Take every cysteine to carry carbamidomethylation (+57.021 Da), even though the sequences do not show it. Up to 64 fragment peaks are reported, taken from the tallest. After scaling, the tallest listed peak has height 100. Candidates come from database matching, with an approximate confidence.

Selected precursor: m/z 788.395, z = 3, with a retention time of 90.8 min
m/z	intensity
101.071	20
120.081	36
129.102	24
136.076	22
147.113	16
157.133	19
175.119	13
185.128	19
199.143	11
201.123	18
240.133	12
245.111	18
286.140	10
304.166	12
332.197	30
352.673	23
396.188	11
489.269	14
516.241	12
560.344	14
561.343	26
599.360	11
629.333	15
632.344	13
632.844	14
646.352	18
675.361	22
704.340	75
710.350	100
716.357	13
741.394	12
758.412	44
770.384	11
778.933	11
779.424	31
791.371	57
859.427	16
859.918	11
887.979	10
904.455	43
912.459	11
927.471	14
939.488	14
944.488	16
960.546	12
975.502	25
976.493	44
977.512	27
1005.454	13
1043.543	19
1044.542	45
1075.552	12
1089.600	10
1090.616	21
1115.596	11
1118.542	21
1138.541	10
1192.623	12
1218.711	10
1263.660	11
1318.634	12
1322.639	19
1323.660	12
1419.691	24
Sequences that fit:
- ALFVTNPSNPPSYALSPETMAR	99%
Formula: C105H163N27O33S; Calculated monoisotopic mass: 2362.1627 Da; Cleavages seen: 9 of 21; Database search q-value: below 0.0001; Precursor neutral mass: 2362.163 Da; Order not shown by the fragments: A1-L2, V4-N6, P7-N9, P11-A14, P17-A21
Identified fragments:
101.071	20	?
120.081	36	imm. F
129.102	24	?
136.076	22	imm. Y
147.113	16	?
157.133	19	a_2
175.119	13	y_1
185.128	19	b_2
199.143	11	?
201.123	18	int(VT)
240.133	12	?
245.111	18	?
286.140	10	?
304.166	12	?
332.197	30	b_3
352.673	23	y_6 2+
396.188	11	y_7 2+
489.269	14	?
516.241	12	?
560.344	14	?
561.343	26	?
599.360	11	?
629.333	15	b_6-NH3
632.344	13	?
632.844	14	?
646.352	18	b_6
675.361	22	?
704.340	75	y_6
710.350	100	y_13 2+
716.357	13	?
741.394	12	?
758.412	44	?
770.384	11	?
778.933	11	?
779.424	31	?
791.371	57	y_7
859.427	16	?
859.918	11	?
887.979	10	?
904.455	43	y_8
912.459	11	?
927.471	14	?
939.488	14	?
944.488	16	b_9
960.546	12	?
975.502	25	?
976.493	44	?
977.512	27	?
1005.454	13	?
1043.543	19	?
1044.542	45	?
1075.552	12	?
1089.600	10	?
1090.616	21	?
1115.596	11	?
1118.542	21	?
1138.541	10	?
1192.623	12	?
1218.711	10	?
1263.660	11	?
1318.634	12	?
1322.639	19	y_12
1323.660	12	?
1419.691	24	y_13

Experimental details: Digestion: trypsin. Instrument and fragmentation method: Orbitrap Exploris 480, HCD.